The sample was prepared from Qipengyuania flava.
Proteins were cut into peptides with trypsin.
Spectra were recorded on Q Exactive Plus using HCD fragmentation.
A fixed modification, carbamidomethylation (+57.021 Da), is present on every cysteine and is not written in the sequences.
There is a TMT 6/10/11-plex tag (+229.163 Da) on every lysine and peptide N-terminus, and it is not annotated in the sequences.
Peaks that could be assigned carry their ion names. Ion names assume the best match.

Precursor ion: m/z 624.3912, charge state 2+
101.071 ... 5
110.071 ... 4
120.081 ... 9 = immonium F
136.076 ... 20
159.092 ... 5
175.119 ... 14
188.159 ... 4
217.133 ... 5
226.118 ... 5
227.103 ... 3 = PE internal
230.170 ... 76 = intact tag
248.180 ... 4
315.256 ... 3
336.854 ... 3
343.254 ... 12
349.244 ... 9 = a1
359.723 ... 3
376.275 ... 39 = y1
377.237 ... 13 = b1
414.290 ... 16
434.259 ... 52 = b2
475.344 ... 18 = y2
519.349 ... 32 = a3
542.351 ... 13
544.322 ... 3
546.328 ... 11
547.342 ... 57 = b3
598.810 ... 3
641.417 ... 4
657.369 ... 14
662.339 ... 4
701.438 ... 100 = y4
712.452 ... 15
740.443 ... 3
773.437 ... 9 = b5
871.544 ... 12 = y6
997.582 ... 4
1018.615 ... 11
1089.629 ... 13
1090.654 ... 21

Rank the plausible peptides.
FGIPEVK
P(correct): 98%
Not ruled out: none
Further peaks fit a co-eluting peptide: IAQVAYPQAALIQTR/3 at m/z 624.70, with y1 175.119, b2 414.290, b3 542.351, b4 641.417, b5 712.452, y9 997.582